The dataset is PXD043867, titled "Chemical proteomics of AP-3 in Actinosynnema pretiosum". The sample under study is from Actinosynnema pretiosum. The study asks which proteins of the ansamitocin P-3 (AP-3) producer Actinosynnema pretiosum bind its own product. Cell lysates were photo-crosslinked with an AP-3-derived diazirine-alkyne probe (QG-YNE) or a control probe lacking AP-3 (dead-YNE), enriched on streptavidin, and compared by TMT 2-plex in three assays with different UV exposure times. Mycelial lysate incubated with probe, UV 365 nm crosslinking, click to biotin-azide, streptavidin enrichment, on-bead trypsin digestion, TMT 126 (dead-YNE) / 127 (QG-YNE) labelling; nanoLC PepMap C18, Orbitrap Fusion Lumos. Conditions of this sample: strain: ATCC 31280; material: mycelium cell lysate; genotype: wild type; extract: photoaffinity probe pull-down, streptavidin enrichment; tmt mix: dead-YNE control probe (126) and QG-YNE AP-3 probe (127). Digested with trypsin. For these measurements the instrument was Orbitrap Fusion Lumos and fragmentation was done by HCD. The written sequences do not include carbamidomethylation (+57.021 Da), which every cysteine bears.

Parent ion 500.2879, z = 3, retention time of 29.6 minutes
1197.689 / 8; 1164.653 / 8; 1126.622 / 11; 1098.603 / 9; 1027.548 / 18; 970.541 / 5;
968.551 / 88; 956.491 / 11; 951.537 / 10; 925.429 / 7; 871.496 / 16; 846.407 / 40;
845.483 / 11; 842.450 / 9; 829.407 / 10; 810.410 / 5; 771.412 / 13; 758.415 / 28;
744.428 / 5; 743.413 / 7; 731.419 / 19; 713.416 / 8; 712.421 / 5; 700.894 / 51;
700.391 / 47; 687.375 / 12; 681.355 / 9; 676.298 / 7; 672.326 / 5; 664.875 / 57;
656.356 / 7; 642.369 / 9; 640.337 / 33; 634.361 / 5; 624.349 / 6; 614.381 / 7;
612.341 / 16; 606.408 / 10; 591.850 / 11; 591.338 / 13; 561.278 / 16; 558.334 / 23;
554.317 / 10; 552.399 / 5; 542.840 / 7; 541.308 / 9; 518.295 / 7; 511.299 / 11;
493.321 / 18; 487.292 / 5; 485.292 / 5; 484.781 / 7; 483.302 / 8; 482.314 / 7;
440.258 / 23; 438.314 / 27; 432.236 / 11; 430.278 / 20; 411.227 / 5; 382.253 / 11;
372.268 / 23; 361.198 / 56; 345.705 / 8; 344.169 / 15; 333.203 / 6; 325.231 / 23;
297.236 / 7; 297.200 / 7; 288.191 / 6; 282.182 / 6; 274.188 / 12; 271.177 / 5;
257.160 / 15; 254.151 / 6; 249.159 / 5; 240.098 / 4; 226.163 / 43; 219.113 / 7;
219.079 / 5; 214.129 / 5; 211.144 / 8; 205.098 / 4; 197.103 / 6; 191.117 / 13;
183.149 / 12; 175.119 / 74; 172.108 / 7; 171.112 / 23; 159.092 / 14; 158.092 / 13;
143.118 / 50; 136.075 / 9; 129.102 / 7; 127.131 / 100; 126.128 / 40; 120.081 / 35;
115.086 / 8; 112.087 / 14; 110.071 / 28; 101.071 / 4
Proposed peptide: VAFGRPLAEQGVVR [confident]
Formula: C67H111N21O18
Precursor mass error: +0.2 ppm
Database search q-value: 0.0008
Protein match: Acyl-CoA dehydrogenase family protein (KCV87_02765, A0AA45L835)
Precursor neutral mass: 1497.842 Da
Matched peaks: y9 at 968.551, y1 at 175.119, y12^2+ at 664.875, int. FGR at 361.198, y13^2+ isotope at 700.894, a2 at 143.118, y13^2+ at 700.391, imm. F at 120.081, y7 at 758.415, b2 at 171.112, y5 at 558.334, y4 at 430.278, y8 at 871.496, y2-17 at 257.160, imm. R-17 at 112.087, y11^2+ at 591.338, y1-17 at 158.092, y6 at 687.375, y2 at 274.188, int. AFGR at 432.236, y9-17 at 951.537, y10-17^2+ at 554.317, y5-17 at 541.308, y11-17 at 1164.653, y12-17^2+ at 656.356, y9^2+ at 484.781, int. PLA at 282.182, imm. Q at 101.071